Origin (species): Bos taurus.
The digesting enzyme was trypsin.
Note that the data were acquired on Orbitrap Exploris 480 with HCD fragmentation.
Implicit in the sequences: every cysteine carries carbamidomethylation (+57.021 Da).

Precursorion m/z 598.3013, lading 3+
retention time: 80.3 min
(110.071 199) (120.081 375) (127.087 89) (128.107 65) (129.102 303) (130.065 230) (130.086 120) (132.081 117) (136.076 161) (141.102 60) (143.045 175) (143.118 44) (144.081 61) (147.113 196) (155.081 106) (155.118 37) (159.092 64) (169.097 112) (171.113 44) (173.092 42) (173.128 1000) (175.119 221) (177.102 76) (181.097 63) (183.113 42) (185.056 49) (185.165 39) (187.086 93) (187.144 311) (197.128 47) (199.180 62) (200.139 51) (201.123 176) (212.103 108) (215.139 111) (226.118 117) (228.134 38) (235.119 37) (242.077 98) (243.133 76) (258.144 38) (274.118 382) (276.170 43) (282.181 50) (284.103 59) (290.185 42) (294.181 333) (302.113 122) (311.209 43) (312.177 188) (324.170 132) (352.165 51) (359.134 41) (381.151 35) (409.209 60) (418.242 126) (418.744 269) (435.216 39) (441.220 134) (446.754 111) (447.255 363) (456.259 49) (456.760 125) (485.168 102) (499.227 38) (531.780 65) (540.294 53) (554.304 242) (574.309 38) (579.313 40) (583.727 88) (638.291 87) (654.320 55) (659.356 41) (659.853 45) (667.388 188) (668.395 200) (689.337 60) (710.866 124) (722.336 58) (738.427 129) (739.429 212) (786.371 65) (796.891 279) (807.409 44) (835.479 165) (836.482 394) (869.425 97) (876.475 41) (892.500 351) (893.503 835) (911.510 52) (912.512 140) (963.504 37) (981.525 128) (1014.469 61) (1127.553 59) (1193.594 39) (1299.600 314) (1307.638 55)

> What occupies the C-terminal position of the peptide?
Lysine (K).

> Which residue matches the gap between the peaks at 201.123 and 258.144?
It works out to 57.021, which fits glycine (G) (residue mass 57.021).

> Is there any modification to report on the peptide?
No.

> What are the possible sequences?
  TVGDINTERPGMLDFK - 0.99

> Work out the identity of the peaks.
imm F (120.08); y1-H2O (129.10); y1-NH3 (130.09); y1 (147.11); a2 (173.13); b2-H2O (183.11); b2 (201.12); b3 (258.14); y2-H2O (276.17); y2 (294.18); y3 (409.21); y11++ (654.32); y12++ (710.87); y14++ (796.89); y7 (807.41); y8 (963.50); y10 (1193.59); y11 (1307.64)

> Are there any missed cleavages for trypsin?
Zero.

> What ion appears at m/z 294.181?
The peak at m/z 294.181 is the ion y2, which here means the last 2 residues (FK), charge 1+.

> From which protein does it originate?
Acyl-CoA-binding protein (DBI, P07107), residues 36 to 51.